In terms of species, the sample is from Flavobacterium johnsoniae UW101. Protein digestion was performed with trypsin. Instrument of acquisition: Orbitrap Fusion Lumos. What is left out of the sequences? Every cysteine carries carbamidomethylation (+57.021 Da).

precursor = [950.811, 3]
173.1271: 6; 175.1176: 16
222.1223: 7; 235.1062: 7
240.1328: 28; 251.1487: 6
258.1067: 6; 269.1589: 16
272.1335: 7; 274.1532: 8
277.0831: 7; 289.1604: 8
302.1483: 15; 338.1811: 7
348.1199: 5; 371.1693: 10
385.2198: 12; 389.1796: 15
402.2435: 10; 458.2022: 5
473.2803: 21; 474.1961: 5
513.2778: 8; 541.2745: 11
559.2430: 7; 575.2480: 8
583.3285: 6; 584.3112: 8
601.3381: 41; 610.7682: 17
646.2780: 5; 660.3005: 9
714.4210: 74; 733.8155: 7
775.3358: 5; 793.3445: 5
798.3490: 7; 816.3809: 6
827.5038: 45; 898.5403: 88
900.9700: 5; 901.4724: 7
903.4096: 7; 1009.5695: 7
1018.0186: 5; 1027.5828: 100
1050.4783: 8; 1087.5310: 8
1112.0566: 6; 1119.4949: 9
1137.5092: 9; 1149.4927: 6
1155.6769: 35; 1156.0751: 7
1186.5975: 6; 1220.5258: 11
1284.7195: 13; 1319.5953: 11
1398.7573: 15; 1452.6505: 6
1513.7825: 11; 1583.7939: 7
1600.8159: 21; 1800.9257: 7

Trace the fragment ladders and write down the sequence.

The uncharged mass of the precursor at m/z 950.811 (3+) is 2849.411 Da.

Reading the y ions from the C-terminus, with water plus a proton (19.018) as the start:
y1 175.1176: +156.0998 = R
y2 289.1604: +114.0428 = N
y3 402.2435: +113.0831 = L/I
y4 473.2803: +71.0368 = A
y5 601.3381: +128.0578 = Q
y6 714.4210: +113.0829 = L/I
y7 827.5038: +113.0828 = L/I
y8 898.5403: +71.0365 = A
y9 1027.5828: +129.0425 = E
y10 1155.6769: +128.0941 = K
y11 1284.7195: +129.0426 = E
y12 1398.7573: +114.0378 = N
y13 1513.7825: +115.0252 = D
y14 1600.8159: +87.0334 = S
y16 1800.9257: +200.1098 = tentatively L/I + S, or T + V, order unknown
From: last y ion; to: whole peptide (MH+); difference: 1049.49 = an unread stretch

b ladder as read from the N-terminus, with a proton (1.007) as the base:
b 240.1328: +239.1255 = an unread stretch
b 541.2745: +301.1417 = an unread stretch
b 816.3809: +275.1064 = tentatively M(+15.99) + Q, order unknown
b 903.4096: +87.0287 = S
b 1050.4783: +147.0687 = F
b 1137.5092: +87.0309 = S
b 1452.6505: +315.1413 = tentatively E + W, order unknown

From b 1137.5092, y 1600.8159 and the neutral mass: 113.10 = L/I

Reading, N- to C-terminus: {239.1255}{301.1417}{275.1064}SFSLSDNEKEALLQALNR (unresolved stretches are given as masses). Mass does not tell L from I, so L stands for either.

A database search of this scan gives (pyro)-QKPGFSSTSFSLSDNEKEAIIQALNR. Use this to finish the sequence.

239.1255: (pyro)-QK, 239.127 by calculation
301.1417: PGF, 301.143 by calculation
275.1064: SST, 275.112 by calculation
Calculated mass 2849.420 Da; observed 2849.411 Da.

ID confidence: 99%
Assignments: 1027.5828 -> y9, 898.5403 -> y8, 714.4210 -> y6, 827.5038 -> y7, 601.3381 -> y5, 1155.6769 -> y10, 240.1328 -> b2, 1600.8159 -> y14, 473.2803 -> y4, 175.1176 -> y1, 302.1483 -> int(PGF), 389.1796 -> int(PGFS), 1398.7573 -> y12, 1284.7195 -> y11, 385.2198 -> y3-NH3, 1513.7825 -> y13, 541.2745 -> b5, 402.2435 -> y3, 1137.5092 -> b11, 1119.4949 -> b11-H2O, 289.1604 -> y2, 584.3112 -> y5-NH3, 513.2778 -> a5, 1050.4783 -> b10, 272.1335 -> y2-NH3, 1009.5695 -> y9-H2O, 1800.9257 -> y16, 903.4096 -> b9, 235.1062 -> int(FS), 901.4724 -> y16^2+ M+1, 1583.7939 -> y14-NH3, 222.1223 -> b2-H2O, 1452.6505 -> b14, 1112.0566 -> y20^2+, 816.3809 -> b8, 900.9700 -> y16^2+, 1018.0186 -> y18^2+, 775.3358 -> b15-NH3^2+